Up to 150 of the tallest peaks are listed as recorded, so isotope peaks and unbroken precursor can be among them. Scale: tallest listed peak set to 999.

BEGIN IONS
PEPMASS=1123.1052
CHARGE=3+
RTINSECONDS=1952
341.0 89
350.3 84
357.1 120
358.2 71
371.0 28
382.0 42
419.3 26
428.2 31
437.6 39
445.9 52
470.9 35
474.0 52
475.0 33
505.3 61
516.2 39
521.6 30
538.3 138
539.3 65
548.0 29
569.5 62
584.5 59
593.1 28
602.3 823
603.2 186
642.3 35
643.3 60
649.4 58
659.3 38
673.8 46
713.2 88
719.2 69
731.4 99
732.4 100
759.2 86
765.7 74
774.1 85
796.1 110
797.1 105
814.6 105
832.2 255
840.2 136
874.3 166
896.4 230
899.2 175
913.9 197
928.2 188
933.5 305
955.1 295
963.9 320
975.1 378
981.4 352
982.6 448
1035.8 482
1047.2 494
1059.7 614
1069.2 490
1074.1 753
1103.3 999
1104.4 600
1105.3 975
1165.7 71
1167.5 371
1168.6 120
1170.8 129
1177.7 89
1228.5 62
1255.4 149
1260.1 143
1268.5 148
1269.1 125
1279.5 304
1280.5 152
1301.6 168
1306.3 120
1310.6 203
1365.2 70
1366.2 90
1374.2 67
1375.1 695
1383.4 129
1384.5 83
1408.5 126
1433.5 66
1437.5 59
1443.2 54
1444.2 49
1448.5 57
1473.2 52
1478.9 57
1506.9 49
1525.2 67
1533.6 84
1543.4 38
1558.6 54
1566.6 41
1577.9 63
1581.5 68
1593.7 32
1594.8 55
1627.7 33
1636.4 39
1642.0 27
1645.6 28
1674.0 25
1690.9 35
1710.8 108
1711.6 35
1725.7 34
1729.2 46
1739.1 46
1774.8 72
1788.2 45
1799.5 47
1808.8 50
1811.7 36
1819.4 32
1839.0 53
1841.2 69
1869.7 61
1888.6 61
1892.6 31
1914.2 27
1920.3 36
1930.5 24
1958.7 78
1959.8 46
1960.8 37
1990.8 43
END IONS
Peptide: [TMT6plex]-GNS[Phospho]VEELEEM[Oxidation]DSQDAEMTNTTEPM[Oxidation]DHS - secure
Modifications: a TMT 6/10/11-plex tag on the N-terminus, phosphorylation on S3, oxidation on M10 and oxidation on M24 | Theoretical neutral mass: 3366.2938 Da | Precursor error: -0.0 ppm | Taxon: Homo sapiens | Observed mass: 3366.294 Da
Fragment annotation:
505.3 → y4
602.3 → y5
832.2 → y7
933.5 → y8
1047.2 → y9
1279.5 → y11
1408.5 → y12
1165.7 → y20^2
796.1 → b5
1167.5 → b8
1558.6 → b11
1645.6 → b12
1888.6 → b14
713.2 → y6-H2O
1627.7 → b12-H2O
1990.8 → b16-H3PO4
731.4 → y6 or y13-H2O^2
1268.5 → b20^2 or a9
1383.4 → b23-H3PO4^2 or b22^2
603.2 → y5 isotope
1168.6 → b8 isotope
1280.5 → y11 isotope

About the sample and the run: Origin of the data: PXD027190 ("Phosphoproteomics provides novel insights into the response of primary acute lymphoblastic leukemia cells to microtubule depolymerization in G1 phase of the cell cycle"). Sample: Homo sapiens. Peptides were generated by digestion with trypsin. Run on Orbitrap Fusion Lumos. Fragments were measured at unit resolution, so match them within 0.5 m/z.